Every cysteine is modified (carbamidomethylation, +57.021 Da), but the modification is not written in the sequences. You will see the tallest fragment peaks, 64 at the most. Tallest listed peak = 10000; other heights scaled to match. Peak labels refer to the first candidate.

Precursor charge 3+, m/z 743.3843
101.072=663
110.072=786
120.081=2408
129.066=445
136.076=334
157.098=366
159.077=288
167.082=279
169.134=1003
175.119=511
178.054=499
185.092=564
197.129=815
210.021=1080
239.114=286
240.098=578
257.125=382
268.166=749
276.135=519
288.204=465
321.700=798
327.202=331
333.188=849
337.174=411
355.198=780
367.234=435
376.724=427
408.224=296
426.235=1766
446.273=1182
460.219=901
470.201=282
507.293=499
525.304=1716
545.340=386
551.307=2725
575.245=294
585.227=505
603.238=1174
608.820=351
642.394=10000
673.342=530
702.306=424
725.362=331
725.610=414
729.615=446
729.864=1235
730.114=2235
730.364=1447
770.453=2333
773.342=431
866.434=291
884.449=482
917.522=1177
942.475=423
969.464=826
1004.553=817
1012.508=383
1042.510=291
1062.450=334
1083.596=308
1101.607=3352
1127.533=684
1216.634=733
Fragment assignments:
ion	m/z
Imm-Q	101.072
Imm-F	120.081
internal GA	129.066
internal VG	157.098
b2	159.077
internal SP-H2O	167.082
internal PV-CO	169.134
y1	175.119
internal SP	185.092
internal PV	197.129
internal GAGA	257.125
internal PVA	268.166
internal FQ	276.135
y6(2+)	321.700
a4	327.202
y3	333.188
b4	355.198
internal PVAV	367.234
y7-H2O(2+)	376.724
b5-H2O	408.224
b5	426.235
y4	446.273
internal PSFQ	460.219
b6-H2O	507.293
b6	525.304
y5	545.340
y10(2+)	551.307
y11(2+)	608.820
y6	642.394
y7	770.453
b11-H2O	866.434
b11	884.449
y8	917.522
y9	1004.553
b13	1012.508
y10-H2O	1083.596
y10	1101.607
b14	1127.533
y11	1216.634
Suggested sequence: ASPVAVGSSGAGADPSFQPVLSAR (confidence 99%)
Chemical formula: C96H154N28O33; Theoretical neutral mass: 2227.1233 Da; Intensity explained: 73%; Species: Homo sapiens; Observed mass: 2227.131 Da

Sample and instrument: Source organism: Homo sapiens. Recorded for this sample: strain: U2OS; material: cells; method: Q Exactive HF; fraction: F5. Enzymatic digestion was performed using trypsin. Fragmentation mode: HCD.